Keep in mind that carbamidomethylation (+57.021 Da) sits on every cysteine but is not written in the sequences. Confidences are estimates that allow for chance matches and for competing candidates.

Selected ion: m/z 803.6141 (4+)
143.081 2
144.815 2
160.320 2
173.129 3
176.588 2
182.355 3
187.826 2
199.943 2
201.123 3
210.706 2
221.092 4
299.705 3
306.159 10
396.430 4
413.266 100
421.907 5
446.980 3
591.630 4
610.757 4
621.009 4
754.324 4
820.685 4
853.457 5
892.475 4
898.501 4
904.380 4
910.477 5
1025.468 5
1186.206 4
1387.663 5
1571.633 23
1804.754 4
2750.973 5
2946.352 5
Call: FPPLGGGGGIGYEANPGVPPATMSGSMM(+15.99)GSDMR (20%) / FPPLGGGGGIGYEANPGVPPATMSGSM(+15.99)MGSDMR (20%) / FPPLGGGGGIGYEANPGVPPATM(+15.99)SGSMMGSDMR (15%)
These differ only in where the modification sits.
Neutral mass: 3210.427 Da
Annotation for the first candidate:
m/z 306.159: y2
m/z 853.457: b10
m/z 892.475: b11-H2O
m/z 904.380: y18-NH3++
m/z 910.477: b11
m/z 1387.663: b15
m/z 1571.633: y15

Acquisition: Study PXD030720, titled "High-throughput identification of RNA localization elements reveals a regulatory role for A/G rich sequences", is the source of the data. The analysed material came from Mus musculus. Recorded for this sample: material: RNA pull-down eluate from differentiated neuronal cell lysate; extract: desthiobiotinylated RNA affinity purification. The digesting enzyme was trypsin. Recorded on Q Exactive HF. The peak lists were processed by MaxQuant, which moves fragments of known charge to their 1+ m/z.